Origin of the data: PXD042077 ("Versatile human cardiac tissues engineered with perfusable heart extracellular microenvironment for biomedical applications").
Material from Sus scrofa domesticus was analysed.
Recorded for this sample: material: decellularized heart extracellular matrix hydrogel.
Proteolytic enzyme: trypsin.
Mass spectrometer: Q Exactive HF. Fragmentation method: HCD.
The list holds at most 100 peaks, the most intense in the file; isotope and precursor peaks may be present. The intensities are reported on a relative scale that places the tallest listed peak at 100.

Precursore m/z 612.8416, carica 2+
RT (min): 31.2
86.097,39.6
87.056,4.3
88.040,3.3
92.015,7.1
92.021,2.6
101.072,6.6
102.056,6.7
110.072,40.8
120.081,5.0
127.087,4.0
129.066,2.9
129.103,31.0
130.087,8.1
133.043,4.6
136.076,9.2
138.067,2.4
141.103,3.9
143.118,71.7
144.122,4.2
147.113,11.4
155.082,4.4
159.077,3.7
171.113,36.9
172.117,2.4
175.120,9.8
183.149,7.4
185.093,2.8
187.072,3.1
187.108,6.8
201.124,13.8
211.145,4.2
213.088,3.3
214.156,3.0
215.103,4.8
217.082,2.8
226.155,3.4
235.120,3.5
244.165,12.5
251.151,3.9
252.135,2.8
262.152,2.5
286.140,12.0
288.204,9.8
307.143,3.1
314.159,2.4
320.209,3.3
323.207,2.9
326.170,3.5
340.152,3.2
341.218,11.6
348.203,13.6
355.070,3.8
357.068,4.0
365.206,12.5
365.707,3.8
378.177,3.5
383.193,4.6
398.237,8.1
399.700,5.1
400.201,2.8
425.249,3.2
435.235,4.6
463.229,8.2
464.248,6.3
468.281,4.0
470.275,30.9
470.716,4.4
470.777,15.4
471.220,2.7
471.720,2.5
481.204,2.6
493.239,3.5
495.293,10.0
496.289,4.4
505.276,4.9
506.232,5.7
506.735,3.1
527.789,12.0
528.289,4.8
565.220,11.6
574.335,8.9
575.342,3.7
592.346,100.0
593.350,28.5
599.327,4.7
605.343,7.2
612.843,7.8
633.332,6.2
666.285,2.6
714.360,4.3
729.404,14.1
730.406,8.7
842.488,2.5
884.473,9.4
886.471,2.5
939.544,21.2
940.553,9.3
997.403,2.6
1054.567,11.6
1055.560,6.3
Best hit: AVDPLHPPGPPK
Confidence: secure, 99%
Precursor error: +1.9 ppm | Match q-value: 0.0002
Identified fragments:
m/z 86.097: L/I immonium
m/z 88.040: D immonium
m/z 110.072: H immonium
m/z 127.087: int. PG-CO
m/z 129.103: y1-H2O
m/z 130.087: y1-NH3
m/z 143.118: a2
m/z 144.122: a2 M+1
m/z 147.113: y1
m/z 155.082: int. PG
m/z 171.113: b2
m/z 172.117: b2 M+1
m/z 183.149: int. PL-CO
m/z 185.093: int. DP-CO
m/z 187.108: int. VD-CO
m/z 211.145: int. PL
m/z 213.088: int. DP
m/z 215.103: int. VD
m/z 226.155: y2-H2O
m/z 235.120: int. HP
m/z 244.165: y2
m/z 251.151: int. LH
m/z 252.135: int. PPG
m/z 286.140: b3
m/z 323.207: y3-H2O
m/z 326.170: int. DPL
m/z 341.218: y3
m/z 348.203: int. PLH
m/z 365.206: y7++
m/z 365.707: y7++ M+1
m/z 383.193: b4
m/z 398.237: y4
m/z 463.229: int. DPLH
m/z 470.275: y9++
m/z 470.777: y9++ M+1
m/z 495.293: y5
m/z 527.789: y10++
m/z 528.289: y10++ M+1
m/z 592.346: y6
m/z 593.350: y6 M+1
m/z 599.327: int. PLHPPG
m/z 605.343: a6
m/z 612.843: precursor++
m/z 633.332: b6
m/z 729.404: y7
m/z 730.406: y7 M+1
m/z 842.488: y8
m/z 884.473: b9
m/z 939.544: y9
m/z 940.553: y9 M+1
m/z 1054.567: y10